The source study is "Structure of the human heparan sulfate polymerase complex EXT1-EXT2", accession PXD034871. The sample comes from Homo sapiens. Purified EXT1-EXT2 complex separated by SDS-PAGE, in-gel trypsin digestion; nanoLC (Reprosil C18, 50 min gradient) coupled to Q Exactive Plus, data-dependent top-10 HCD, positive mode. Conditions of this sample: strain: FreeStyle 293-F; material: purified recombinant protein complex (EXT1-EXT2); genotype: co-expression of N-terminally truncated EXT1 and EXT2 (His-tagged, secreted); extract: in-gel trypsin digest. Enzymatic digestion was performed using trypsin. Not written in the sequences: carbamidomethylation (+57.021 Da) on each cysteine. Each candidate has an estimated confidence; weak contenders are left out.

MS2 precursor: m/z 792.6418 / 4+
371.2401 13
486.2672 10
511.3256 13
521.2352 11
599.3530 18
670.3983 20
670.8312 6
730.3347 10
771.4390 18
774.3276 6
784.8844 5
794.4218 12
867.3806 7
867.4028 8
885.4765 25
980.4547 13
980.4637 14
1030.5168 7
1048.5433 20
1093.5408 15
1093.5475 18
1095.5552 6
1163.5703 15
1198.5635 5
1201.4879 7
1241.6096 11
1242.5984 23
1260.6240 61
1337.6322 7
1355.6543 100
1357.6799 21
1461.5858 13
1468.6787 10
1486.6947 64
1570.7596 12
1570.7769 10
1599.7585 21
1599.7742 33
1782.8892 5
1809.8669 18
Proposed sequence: WDRGTNHLLFN[+0.9840]MLPGGPPDYNTALDVPR (low); WDRGTNHLLFNMLPGGPPDYNTALDVPR selected as M+1 (very low)
Protein: Exostosin-2 (EXT2, Q93063)
Species: Homo sapiens
Neutral mass: 3166.538 Da
Ion assignments, taking the likeliest candidate: [(371.24, "y3"), (486.27, "y4"), (521.24, "internal PGGPPD"), (599.35, "y5"), (670.40, "y6"), (670.83, "y12-NH3++"), (730.33, "b6"), (771.44, "y7"), (784.88, "y15++"), (867.38, "b7"), (885.48, "y8"), (980.46, "b8"), (1030.52, "y9-H2O"), (1048.54, "y9"), (1093.55, "b9"), (1163.57, "y10"), (1242.60, "y11-H2O"), (1260.62, "y11"), (1337.63, "b11-H2O"), (1355.65, "b11"), (1357.68, "y12"), (1468.68, "b12-H2O"), (1486.69, "b12"), (1599.77, "b13")]